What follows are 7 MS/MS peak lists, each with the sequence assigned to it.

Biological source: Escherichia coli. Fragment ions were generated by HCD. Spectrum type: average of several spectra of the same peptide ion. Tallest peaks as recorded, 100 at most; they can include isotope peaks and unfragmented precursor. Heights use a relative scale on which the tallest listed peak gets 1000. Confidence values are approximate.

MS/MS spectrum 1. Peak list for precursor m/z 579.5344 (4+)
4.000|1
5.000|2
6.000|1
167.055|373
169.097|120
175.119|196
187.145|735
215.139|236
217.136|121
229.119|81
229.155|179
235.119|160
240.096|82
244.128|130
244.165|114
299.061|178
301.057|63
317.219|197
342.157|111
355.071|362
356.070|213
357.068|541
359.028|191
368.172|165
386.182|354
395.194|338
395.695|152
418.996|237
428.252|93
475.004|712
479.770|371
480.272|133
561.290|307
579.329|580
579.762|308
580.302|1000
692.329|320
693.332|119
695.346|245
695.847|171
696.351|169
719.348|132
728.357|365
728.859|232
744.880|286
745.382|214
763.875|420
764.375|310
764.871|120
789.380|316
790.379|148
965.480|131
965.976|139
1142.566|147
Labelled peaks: 317.22 = y3 +GLK, 561.29 = y5 +DE, 692.33 = y6 +M, 789.38 = y7 +P, 395.19 = y7++, 695.35 = y12++, 744.88 = y13++ +V, 965.48 = y18++, 386.18 = b3 +FTH, 728.36 = b13++, 763.88 = b14++ +A, 428.25 = y4-H2O, 368.17 = b3-H2O, 719.35 = b13-H2O++, 169.10 = int. AP, 229.12 = int. EV, 235.12 = int. HP, 395.70 = y7++ 13C, 693.33 = y6 13C, 695.85 = y12++ 13C, 696.35 = y12++ 13C2, 728.86 = b13++ 13C, 745.38 = y13++ 13C, 764.38 = b14++ 13C, 764.87 = b14++ 13C2, 790.38 = y7 13C, 965.98 = y18++ 13C
Shortlist:
1) FTHPGTGEVMRIEAPMDEGLK - high
Mods: none
Calculated monoisotopic mass: 2314.1086 Da
Intensity explained: 44%
Taxon: Escherichia coli

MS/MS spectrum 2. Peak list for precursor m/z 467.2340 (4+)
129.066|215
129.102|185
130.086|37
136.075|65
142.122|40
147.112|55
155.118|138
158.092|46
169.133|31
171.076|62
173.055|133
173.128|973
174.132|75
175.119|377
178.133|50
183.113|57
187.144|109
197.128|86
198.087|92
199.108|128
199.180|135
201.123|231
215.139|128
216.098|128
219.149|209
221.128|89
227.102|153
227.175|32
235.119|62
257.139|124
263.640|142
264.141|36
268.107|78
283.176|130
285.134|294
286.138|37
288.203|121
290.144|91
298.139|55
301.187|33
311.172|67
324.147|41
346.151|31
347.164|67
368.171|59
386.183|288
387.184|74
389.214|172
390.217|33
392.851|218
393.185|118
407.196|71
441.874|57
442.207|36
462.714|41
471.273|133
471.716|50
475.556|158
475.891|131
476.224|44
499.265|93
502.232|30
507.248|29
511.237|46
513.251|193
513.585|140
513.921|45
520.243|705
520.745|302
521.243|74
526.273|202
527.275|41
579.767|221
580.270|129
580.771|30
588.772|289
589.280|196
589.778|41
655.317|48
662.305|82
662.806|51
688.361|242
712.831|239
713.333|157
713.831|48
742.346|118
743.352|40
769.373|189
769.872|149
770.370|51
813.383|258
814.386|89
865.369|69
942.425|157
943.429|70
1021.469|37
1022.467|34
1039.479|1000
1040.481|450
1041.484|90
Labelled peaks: 175.12 = y1 +R, 290.14 = y2 +D, 389.21 = y3 +V, 526.27 = y4 +H, 263.64 = y4++, 655.32 = y5 +E, 742.35 = y6 +S, 813.38 = y7 +A, 407.20 = y7++, 942.43 = y8 +E, 471.72 = y8++, 1039.48 = y9 +P, 520.24 = y9++, 347.16 = y9+++, 588.77 = y10++ +H, 392.85 = y10+++, 662.31 = y11++ +F, 441.87 = y11+++, 712.83 = y12++ +T, 475.56 = y12+++, 769.37 = y13++ +I, 513.25 = y13+++, 129.07 = b2 +GA, 216.10 = b3 +S, 158.09 = y1-NH3, 1021.47 = y9-H2O, 511.24 = y9-H2O++, 579.77 = y10-H2O++, 198.09 = b3-H2O, 311.17 = b4-H2O, 173.13 = int. SI-CO, 183.11 = int. SI-H2O, 187.14 = int. IT-CO, 197.13 = int. IT-H2O, 199.11 = int. PE-CO, 199.18 = int. II-CO, 201.12 = int. SI, 215.14 = int. IT, 227.10 = int. PE, 227.18 = int. II, 235.12 = int. HP, 257.14 = int. FH-CO, 285.13 = int. FH, 298.14 = int. PEA, 368.17 = int. TFH-H2O, 386.18 = int. TFH, 499.27 = int. ITFH, 174.13 = int. SI-CO 13C, 264.14 = y4++ 13C, 286.14 = int. FH 13C, 387.18 = int. TFH 13C, 390.22 = y3 13C, 393.19 = y10+++ 13C, 442.21 = y11+++ 13C, 475.89 = y12+++ 13C, 476.22 = y12+++ 13C2, 513.59 = y13+++ 13C, 513.92 = y13+++ 13C2, 520.75 = y9++ 13C, 521.24 = y9++ 13C2, 527.28 = y4 13C, 580.27 = y10-H2O++ 13C, 580.77 = y10-H2O++ 13C2, 589.28 = y10++ 13C, 589.78 = y10++ 13C2, 662.81 = y11++ 13C, 713.33 = y12++ 13C, 713.83 = y12++ 13C2, 743.35 = y6 13C, 769.87 = y13++ 13C, 770.37 = y13++ 13C2, 814.39 = y7 13C, 943.43 = y8 13C, 1022.47 = y9-H2O 13C, 1040.48 = y9 13C, 1041.48 = y9 13C2
Shortlist:
1) GASIITFHPEASEHVDR - very high
Mods: none
Calculated monoisotopic mass: 1864.9068 Da
Intensity explained: 85%
Taxon: Escherichia coli

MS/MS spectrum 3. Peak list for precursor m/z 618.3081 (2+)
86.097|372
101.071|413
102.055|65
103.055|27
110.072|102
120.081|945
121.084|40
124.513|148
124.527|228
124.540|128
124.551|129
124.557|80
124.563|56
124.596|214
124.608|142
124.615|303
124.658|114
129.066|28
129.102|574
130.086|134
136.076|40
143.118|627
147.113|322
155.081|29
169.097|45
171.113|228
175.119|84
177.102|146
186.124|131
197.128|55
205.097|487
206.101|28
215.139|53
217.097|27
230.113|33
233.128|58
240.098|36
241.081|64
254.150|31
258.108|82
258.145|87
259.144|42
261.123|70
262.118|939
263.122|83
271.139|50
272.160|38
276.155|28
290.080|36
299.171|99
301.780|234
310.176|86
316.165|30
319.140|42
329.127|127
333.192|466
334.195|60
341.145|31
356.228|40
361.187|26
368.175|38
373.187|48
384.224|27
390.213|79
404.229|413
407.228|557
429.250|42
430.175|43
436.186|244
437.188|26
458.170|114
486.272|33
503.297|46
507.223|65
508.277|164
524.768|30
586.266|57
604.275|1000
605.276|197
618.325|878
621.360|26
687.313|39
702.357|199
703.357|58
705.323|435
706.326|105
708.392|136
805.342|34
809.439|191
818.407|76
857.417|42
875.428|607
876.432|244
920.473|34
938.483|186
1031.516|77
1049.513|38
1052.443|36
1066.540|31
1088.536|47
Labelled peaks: 147.11 = y1 +K, 276.16 = y2 +E, 436.19 = y3 +C(+57.02), 507.22 = y4 +A, 604.28 = y5 +P, 705.32 = y6 +T, 818.41 = y7 +L, 875.43 = y8 +G, 1031.52 = y10 +GV, 1088.54 = y11 +G, 205.10 = b2 +FG, 262.12 = b3 +G, 361.19 = b4 +V, 129.10 = y1-H2O, 130.09 = y1-NH3, 258.15 = y2-H2O, 586.27 = y5-H2O, 687.31 = y6-H2O, 857.42 = y8-H2O, 177.10 = a2, 333.19 = a4, 143.12 = int. GL-CO, 169.10 = int. PA, 171.11 = int. GL, 197.13 = int. LT-H2O, 215.14 = int. LT, 254.15 = int. GLT-H2O, 271.14 = int. GGVG, 272.16 = int. GLT, 290.08 = int. C(+57.02)E, 329.13 = int. PAC(+57.02), 430.18 = int. TPAC(+57.02), 458.17 = int. PAC(+57.02)E, 86.10 = imm(L/I), 102.06 = imm(E), 120.08 = imm(F), 121.08 = imm(F) 13C, 206.10 = b2 13C, 263.12 = b3 13C, 334.20 = a4 13C, 437.19 = y3 13C, 605.28 = y5 13C, 706.33 = y6 13C, 876.43 = y8 13C
Shortlist:
1) FGGVGLTPAC(+57.02)EK - very high
Mods: carbamidomethylation on C10
Calculated monoisotopic mass: 1234.6016 Da
Intensity explained: 59%
Taxon: Escherichia coli

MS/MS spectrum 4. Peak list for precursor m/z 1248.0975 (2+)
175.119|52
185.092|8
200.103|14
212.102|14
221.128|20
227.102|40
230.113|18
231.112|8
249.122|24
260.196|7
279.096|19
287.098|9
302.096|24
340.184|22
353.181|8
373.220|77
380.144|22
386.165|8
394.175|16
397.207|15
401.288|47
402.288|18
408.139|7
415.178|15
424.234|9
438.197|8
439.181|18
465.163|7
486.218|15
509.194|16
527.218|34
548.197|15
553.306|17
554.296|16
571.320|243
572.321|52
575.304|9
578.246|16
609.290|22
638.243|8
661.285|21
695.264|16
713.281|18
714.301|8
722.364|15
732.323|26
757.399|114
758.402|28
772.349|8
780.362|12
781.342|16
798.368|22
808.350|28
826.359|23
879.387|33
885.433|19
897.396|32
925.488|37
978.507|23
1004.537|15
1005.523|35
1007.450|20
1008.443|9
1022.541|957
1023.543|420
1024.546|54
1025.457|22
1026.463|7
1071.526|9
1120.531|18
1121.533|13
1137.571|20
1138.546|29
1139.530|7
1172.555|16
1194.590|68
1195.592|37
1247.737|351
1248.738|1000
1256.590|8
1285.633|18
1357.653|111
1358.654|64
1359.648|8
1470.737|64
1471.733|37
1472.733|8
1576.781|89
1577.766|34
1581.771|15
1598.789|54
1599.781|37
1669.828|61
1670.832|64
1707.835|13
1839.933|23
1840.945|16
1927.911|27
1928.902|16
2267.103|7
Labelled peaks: 175.12 = y1 +R, 373.22 = y3 +PT, 571.32 = y5 +PT, 757.40 = y6 +W, 925.49 = y8 +PA, 1022.54 = y9 +P, 1137.57 = y10 +D, 1194.59 = y11 +G, 1357.65 = y12 +Y, 1470.74 = y13 +L, 1598.79 = y14 +Q, 1669.83 = y15 +A, 1839.93 = y17 +GL, 249.12 = b2 +FT, 527.22 = b4 +YD, 713.28 = b6 +EG, 826.36 = b7 +L, 897.40 = b8 +A, 1025.46 = b9 +Q, 1138.55 = b10 +L, 553.31 = y5-H2O, 554.30 = y5-NH3, 1004.54 = y9-H2O, 1005.52 = y9-NH3, 1581.77 = y14-NH3, 231.11 = b2-H2O, 394.18 = b3-H2O, 509.19 = b4-H2O, 638.24 = b5-H2O, 695.26 = b6-H2O, 808.35 = b7-H2O, 879.39 = b8-H2O, 1007.45 = b9-H2O, 1120.53 = b10-H2O, 221.13 = a2, 798.37 = a7, 200.10 = int. AQ, 279.10 = int. YD, 302.10 = int. DEG, 380.14 = int. TYD, 397.21 = int. PTPT, 408.14 = int. YDE, 415.18 = int. DEGL, 465.16 = int. YDEG, 572.32 = y5 13C, 758.40 = y6 13C, 1008.44 = b9-H2O 13C, 1023.54 = y9 13C, 1024.55 = y9 13C2, 1026.46 = b9 13C, 1121.53 = b10-H2O 13C, 1139.53 = b10 13C, 1195.59 = y11 13C, 1358.65 = y12 13C, 1359.65 = y12 13C2, 1471.73 = y13 13C, 1472.73 = y13 13C2, 1599.78 = y14 13C, 1670.83 = y15 13C, 1840.95 = y17 13C
Shortlist:
1) FTYDEGLAQLYGDPPAWPTPTR - very high
Mods: none
Calculated monoisotopic mass: 2494.1805 Da
Intensity explained: 62%
Taxon: Escherichia coli

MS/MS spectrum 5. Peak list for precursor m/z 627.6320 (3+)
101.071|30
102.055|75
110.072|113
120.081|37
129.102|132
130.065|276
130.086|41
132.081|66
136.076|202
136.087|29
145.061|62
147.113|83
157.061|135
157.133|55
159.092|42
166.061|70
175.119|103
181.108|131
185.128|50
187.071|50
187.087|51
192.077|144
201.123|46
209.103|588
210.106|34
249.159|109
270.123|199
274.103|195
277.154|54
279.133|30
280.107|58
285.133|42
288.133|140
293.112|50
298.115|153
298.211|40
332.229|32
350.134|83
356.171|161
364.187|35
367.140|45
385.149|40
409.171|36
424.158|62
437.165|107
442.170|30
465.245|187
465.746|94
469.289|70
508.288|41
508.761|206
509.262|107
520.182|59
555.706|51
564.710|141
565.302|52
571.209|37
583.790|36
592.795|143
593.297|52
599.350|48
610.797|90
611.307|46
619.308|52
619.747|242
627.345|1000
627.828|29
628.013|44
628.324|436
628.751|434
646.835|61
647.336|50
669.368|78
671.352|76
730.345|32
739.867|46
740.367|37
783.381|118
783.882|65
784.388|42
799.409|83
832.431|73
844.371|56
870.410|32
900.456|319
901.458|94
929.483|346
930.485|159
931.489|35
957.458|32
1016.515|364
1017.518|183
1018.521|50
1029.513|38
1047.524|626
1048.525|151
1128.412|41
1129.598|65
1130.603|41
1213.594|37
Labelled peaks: 147.11 = y1 +K, 332.23 = y3 +GK, 469.29 = y4 +H, 669.37 = y6 +AE, 832.43 = y7 +Y, 929.48 = y8 +P, 465.25 = y8++, 1016.52 = y9 +S, 508.76 = y9++, 1129.60 = y10 +I, 565.30 = y10++, 646.84 = y11++ +Y, 739.87 = y13++ +GE, 783.38 = y14++ +S, 129.10 = y1-H2O, 130.09 = y1-NH3, 298.12 = b2-H2O, 385.15 = b3-H2O, 442.17 = b4-H2O, 571.21 = b5-H2O, 102.06 = a1, 288.13 = a2, 274.10 = int. SGE, 350.13 = int. GEY, 364.19 = int. YIS, 437.17 = int. SGEY, 110.07 = imm(H), 136.08 = imm(Y), 159.09 = imm(W), 465.75 = y8++ 13C, 509.26 = y9++ 13C, 647.34 = y11++ 13C, 740.37 = y13++ 13C, 783.88 = y14++ 13C, 784.39 = y14++ 13C2, 930.49 = y8 13C, 931.49 = y8 13C2, 1017.52 = y9 13C, 1018.52 = y9 13C2, 1130.60 = y10 13C
Shortlist:
1) EWSGEYISPYAEHGKK - very high
Mods: none
Calculated monoisotopic mass: 1879.8741 Da
Intensity explained: 35%
Taxon: Escherichia coli

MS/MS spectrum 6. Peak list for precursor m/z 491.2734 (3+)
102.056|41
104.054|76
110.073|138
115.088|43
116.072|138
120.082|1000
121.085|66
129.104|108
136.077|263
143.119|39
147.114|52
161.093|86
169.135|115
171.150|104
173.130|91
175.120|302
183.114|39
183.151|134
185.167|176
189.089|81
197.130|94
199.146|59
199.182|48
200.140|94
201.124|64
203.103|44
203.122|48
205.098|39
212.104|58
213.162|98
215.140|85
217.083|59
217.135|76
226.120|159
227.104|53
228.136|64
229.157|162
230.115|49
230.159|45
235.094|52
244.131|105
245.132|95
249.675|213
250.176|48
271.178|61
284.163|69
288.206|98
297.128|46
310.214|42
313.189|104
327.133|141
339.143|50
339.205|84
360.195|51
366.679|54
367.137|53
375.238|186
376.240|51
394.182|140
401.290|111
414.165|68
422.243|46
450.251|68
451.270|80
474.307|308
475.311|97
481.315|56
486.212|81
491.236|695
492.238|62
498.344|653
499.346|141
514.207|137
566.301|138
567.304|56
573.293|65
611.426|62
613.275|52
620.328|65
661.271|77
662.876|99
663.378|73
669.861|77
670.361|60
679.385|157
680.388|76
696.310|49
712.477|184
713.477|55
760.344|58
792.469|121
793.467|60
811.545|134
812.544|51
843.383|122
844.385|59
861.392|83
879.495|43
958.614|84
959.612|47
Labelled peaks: 175.12 = y1 +R, 288.21 = y2 +L, 401.29 = y3 +L, 498.34 = y4 +P, 249.68 = y4++, 611.43 = y5 +L, 712.48 = y6 +T, 811.55 = y7 +V, 958.61 = y8 +F, 662.88 = y12++, 205.10 = b2 +FG, 514.21 = b5 +GDH, 661.27 = b6 +F, 760.34 = b7 +V, 861.39 = b8 +T, 271.18 = y2-NH3, 481.32 = y4-NH3, 843.38 = b8-H2O, 486.21 = a5, 367.14 = int. GGDH, 110.07 = imm(H), 120.08 = imm(F), 121.09 = imm(F) 13C, 250.18 = y4++ 13C, 499.35 = y4 13C, 663.38 = y12++ 13C, 713.48 = y6 13C, 812.54 = y7 13C, 844.39 = b8-H2O 13C, 959.61 = y8 13C
Shortlist:
1) FGGDHFVTLPLLR - very high
Mods: none
Calculated monoisotopic mass: 1470.7983 Da
Intensity explained: 40%
Taxon: Escherichia coli

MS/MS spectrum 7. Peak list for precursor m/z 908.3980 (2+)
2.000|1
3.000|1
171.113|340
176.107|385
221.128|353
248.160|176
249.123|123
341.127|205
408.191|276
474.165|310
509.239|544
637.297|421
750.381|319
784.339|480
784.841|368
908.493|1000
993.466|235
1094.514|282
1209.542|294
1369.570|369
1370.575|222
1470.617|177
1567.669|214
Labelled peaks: 248.16 = y2 +TK, 408.19 = y3 +C(+57.02), 509.24 = y4 +T, 637.30 = y5 +Q, 750.38 = y6 +I, 993.47 = y8 +NE, 1094.51 = y9 +T, 1209.54 = y10 +D, 1369.57 = y11 +C(+57.02), 1470.62 = y12 +T, 1567.67 = y13 +P, 784.34 = y13++, 249.12 = b2 +FT, 221.13 = a2, 474.17 = int. PTC(+57.02)D, 784.84 = y13++ 13C, 1370.58 = y11 13C
Shortlist:
1) FTPTC(+57.02)DTNEIQTC(+57.02)TK - very high
Mods: carbamidomethylation on C5 and carbamidomethylation on C13
Calculated monoisotopic mass: 1814.7815 Da
Intensity explained: 73%
Taxon: Escherichia coli